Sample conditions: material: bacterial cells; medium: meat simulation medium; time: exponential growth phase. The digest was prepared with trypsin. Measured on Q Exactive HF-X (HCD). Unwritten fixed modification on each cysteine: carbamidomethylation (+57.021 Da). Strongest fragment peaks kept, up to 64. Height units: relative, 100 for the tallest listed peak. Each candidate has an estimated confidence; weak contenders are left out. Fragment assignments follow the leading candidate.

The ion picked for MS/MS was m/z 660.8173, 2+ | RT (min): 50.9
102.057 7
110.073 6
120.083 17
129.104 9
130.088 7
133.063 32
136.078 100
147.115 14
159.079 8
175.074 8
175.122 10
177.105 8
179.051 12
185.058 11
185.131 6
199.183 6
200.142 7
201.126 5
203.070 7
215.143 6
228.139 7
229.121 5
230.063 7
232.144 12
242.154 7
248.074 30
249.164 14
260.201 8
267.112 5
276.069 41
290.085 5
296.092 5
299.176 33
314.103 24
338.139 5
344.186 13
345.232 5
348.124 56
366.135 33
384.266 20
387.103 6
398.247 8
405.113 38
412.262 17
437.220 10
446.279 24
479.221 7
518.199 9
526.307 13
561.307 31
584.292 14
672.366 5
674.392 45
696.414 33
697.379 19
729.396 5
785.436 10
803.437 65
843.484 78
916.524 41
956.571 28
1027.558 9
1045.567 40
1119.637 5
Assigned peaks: 175.122 = y1+, 232.144 = y2+, 345.232 = y3+, 446.279 = y4+, 561.307 = y5+, 674.392 = y6+, 803.437 = y7+, 916.524 = y8+, 1045.567 = y9+, 276.069 = b2+, 405.113 = b3+, 518.199 = b4+, 1027.558 = y9-H2O+, 387.103 = b3-H2O+, 248.074 = a2+, 102.057 = immonium E
First choice: N[+0.9840]CELELDTLGR
Conf.: firm
Mods: deamidation on N1
Stretches of unproven order: N1-C2